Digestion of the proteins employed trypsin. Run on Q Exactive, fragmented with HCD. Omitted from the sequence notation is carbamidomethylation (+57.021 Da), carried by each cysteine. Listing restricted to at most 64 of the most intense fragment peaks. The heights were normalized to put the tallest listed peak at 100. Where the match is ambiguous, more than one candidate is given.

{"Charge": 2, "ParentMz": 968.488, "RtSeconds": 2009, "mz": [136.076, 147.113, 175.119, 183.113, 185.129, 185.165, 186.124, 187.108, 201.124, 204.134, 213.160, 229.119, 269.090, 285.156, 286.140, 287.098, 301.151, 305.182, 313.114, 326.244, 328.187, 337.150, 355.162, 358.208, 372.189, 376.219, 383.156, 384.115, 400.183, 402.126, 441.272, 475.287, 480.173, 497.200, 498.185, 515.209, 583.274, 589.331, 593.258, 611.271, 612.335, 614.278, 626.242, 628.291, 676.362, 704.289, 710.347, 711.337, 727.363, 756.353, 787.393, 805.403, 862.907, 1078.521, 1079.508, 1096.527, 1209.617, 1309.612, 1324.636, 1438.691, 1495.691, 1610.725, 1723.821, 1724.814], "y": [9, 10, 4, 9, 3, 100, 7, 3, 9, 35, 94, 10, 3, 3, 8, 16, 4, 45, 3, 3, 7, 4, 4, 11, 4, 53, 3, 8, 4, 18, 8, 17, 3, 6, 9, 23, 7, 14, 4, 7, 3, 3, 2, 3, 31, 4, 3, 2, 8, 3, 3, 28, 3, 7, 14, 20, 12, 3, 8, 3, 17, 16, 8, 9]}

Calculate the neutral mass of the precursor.
1934.961 Da; that is (m/z − 1.00728) times 2.

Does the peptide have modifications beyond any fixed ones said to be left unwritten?
Yes. The peptide carries the following: deamidation on N4.

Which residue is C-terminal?
Lysine (K).

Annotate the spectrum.
mz,ion
136.076,Y immonium
147.113,y(1)
185.165,a(2)
186.124,y(2)-H2O
187.108,y(2)-NH3
201.124,internal LN(deam)-CO
204.134,y(2)
213.160,b(2)
229.119,internal LN(deam)
285.156,internal NVA
286.140,internal LN(deam)G
287.098,internal N(deam)GN
301.151,internal SNV
305.182,y(3)
326.244,b(3)
328.187,internal VLN(deam)
358.208,y(4)-H2O
372.189,internal SNVA
376.219,y(4)
400.183,internal LN(deam)GN
402.126,internal N(deam)GND
441.272,b(4)
475.287,y(5)
589.331,y(6)
612.335,b(6)
676.362,y(7)
711.337,y(13)-NH3++
727.363,b(7)
787.393,y(8)-H2O
805.403,y(8)
1078.521,y(10)-H2O
1079.508,y(10)-NH3
1096.527,y(10)
1209.617,y(11)
1324.636,y(12)
1438.691,y(13)
1495.691,y(14)
1610.725,y(15)
1723.821,y(16)
1724.814,y(16) M+1

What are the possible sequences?
IVLN(deam)GNDLQYESNVATGK
Probability correct: 99%

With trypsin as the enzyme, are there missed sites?
None present.

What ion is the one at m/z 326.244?
The annotation at m/z 326.244 is b(3), which stands for the first 3 residues (IVL), charge 1+.

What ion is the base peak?
The peak at m/z 185.165 is a(2): the first 2 residues (IV), charge 1+, minus CO.